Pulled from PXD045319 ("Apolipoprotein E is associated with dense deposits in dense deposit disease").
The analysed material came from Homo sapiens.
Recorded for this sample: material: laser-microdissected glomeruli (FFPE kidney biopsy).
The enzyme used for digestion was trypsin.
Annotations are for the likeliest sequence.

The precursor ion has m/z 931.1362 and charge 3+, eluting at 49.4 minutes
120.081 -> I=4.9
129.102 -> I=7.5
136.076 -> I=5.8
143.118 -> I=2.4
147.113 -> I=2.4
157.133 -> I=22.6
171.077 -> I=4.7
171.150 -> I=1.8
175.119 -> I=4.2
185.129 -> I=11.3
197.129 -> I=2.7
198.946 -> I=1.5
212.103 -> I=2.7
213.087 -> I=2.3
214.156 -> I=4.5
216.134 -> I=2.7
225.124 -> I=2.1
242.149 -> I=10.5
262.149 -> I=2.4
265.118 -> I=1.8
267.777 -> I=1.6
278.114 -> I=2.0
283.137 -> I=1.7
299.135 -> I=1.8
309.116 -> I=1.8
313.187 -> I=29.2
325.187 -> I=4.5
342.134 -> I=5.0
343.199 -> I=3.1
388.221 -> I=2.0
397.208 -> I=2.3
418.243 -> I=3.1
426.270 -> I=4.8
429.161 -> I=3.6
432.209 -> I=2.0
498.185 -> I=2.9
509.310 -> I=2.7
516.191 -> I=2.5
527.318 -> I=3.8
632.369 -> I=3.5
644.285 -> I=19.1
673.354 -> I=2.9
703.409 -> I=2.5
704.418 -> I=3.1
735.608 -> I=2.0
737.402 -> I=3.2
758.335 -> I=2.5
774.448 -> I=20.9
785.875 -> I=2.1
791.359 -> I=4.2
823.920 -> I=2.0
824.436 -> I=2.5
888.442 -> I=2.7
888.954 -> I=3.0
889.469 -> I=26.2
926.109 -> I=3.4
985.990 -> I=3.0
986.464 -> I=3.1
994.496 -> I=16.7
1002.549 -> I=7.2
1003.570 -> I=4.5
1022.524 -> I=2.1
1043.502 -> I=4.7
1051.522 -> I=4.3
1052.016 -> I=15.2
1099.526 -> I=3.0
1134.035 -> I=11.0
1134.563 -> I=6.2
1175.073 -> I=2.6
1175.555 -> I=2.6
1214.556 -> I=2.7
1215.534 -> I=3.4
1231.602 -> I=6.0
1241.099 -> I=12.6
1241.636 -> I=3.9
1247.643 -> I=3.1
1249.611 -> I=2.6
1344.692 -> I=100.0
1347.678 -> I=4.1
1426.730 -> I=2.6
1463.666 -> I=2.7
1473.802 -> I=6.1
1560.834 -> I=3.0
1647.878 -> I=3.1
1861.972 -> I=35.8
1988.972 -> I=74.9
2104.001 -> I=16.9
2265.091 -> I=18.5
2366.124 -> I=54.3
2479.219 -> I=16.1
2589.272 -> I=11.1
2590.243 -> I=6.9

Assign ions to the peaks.
y1+ 175.119 | y2+ 262.149 | y3+ 418.243 | y5+ 632.369 | y6+ 703.409 | y7+ 774.448 | y8+ 889.469 | y9+ 1002.549 | y11+ 1247.643 | y12+ 1344.692 | y15++ 823.920 | y16++ 888.442 | y18++ 994.496 | y19++ 1051.522 | y20+ 2265.091 | y21+ 2366.124 | y22+ 2479.219 | b2+ 185.129 | b3+ 313.187 | b4+ 426.270 | b5+ 527.318 | y6-H2O++ 343.199 | y18-NH3++ 985.990 | y21-NH3++ 1175.073 | y22-NH3++ 1231.602 | y23-H2O+ 2589.272 | y23-NH3+ 2590.243 | b5-H2O+ 509.310 | b6-NH3+ 673.354 | b11-H2O+ 1214.556 | b11-NH3+ 1215.534 | a2+ 157.133 | int(NP) 212.103 | int(PD) 213.087 | int(IQ-CO) 214.156 | int(SK) 216.134 | int(IQ) 242.149 | int(TY) 265.118 | int(YN) 278.114 | int(PDES) 429.161 | int(ESSK) 432.209 | int(PDESS) 516.191 | int(PDESSK) 644.285 | imm Y 136.076

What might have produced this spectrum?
{"AIQLTYNPDESSKPNMIDAATLK(+27.99)SR": 0.85}

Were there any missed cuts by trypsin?
Missed sites: 0.

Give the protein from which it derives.
Fibrinogen gamma chain (FGG, P02679), residues 89 to 113.

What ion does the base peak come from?
The m/z 1344.692 peak is y12+, meaning the last 12 residues (PNMIDAATLKSR), charge 1+.

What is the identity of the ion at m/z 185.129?
Ion b2+ is the peak at m/z 185.129: the first 2 residues (AI), charge 1+.